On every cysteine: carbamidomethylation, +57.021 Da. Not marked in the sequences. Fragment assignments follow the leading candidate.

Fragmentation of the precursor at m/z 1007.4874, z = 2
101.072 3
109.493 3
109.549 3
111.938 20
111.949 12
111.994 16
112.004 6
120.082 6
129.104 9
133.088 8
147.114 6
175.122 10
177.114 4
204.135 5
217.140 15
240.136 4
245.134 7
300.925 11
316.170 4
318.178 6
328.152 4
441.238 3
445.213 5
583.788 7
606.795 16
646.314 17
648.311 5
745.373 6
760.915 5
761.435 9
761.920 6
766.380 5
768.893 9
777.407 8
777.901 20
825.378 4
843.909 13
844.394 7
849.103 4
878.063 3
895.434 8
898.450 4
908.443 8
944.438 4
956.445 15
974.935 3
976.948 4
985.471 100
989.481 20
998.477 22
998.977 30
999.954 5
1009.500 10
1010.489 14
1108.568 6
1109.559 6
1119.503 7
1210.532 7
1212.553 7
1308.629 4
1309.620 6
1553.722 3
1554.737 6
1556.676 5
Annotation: Imm-F at 120.08, y1 at 175.12, b3 at 328.15, b4 at 441.24, y10^2 at 583.79, y11^2 at 648.31, y7 at 766.38, y14^2 at 843.91, y8 at 895.43, y15^2 at 908.44, prec-H2O^2 at 998.48, prec-NH3^2 at 998.98, b9 at 1119.50, y13-NH3 at 1556.68
Top hit: TPEIMFERDESVAYGNR
ID confidence: 90%
Mods: none
Calculated monoisotopic mass: 2012.9262 Da
Mass error: +16.9 ppm
Bonds covered: 8 of 16
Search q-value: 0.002
Source protein: Ribosome-binding factor A (rbfA, A0A2R8A0H9)
Protein positions: 88-104
Taxon: Carnobacterium divergens
Neutral mass: 2012.960 Da
Order not fixed by the main ion series: T1-P2, M5-F6, R8-D9, S11-N16

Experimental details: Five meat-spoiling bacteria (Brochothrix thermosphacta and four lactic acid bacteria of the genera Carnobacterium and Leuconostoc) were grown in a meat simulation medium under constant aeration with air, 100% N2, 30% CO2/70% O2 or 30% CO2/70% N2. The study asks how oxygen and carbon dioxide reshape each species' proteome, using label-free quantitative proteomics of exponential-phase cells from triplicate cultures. Recorded for this sample: material: bacterial cells; medium: meat simulation medium; time: exponential growth phase. Enzyme: trypsin. Precursors were fragmented using HCD; instrument: Q Exactive HF-X.